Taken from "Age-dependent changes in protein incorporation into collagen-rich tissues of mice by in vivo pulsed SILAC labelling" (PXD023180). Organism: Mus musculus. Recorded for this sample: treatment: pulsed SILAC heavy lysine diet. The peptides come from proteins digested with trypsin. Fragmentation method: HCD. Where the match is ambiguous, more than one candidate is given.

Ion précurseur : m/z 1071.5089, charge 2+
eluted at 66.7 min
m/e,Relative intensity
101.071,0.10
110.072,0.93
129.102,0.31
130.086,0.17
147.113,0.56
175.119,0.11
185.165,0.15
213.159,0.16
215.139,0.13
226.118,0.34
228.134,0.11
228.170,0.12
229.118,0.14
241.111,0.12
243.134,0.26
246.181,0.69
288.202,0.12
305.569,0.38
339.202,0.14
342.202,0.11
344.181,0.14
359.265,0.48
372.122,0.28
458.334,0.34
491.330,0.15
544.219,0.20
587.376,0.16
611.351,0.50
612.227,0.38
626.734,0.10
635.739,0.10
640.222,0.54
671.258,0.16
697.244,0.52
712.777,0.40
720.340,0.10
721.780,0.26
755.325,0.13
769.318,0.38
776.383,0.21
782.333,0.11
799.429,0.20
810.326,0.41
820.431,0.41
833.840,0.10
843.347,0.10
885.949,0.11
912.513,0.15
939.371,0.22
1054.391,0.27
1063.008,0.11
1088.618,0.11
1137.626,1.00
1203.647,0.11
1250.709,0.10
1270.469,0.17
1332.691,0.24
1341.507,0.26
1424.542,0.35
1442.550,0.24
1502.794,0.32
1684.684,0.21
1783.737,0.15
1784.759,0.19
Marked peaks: 147.113: y1 +K, 246.181: y2 +V, 359.265: y3 +I, 458.334: y4 +V, 587.376: y5 +E, 1088.618: y10, 1203.647: y11 +D, 1332.691: y12 +E, 1502.794: y14 +GI, 820.431: y15^2 +H, 885.949: y16^2 +M, 372.122: b3 +C(+39.99)EV, 640.222: b5 +MH, 697.244: b6 +G, 810.326: b7 +I, 939.371: b8 +E, 1054.391: b9 +D, 1270.469: b11 +SE, 635.739: b11^2, 1341.507: b12 +A, 671.258: b12^2, 1442.550: b13 +T, 721.780: b13^2, 1684.684: b15 +LE, 1783.737: b16 +V, 129.102: y1-H2O, 130.086: y1-NH3, 228.170: y2-H2O, 626.734: b11-H2O^2, 1424.542: b13-H2O, 712.777: b13-H2O^2, 769.318: b14-H2O^2, 833.840: b15-H2O^2, 612.227: a5, 782.333: a7, 185.165: int(VI-CO), 213.159: int(VI), 215.139: int(TL), 229.118: int(EV), 243.134: int(IE), 342.202: int(LEV), 344.181: int(TLE), 110.072: H immonium
Suggested sequence: C(+39.99)EVMHGIEDSEATLEVIVK
Confidence in the match: 70%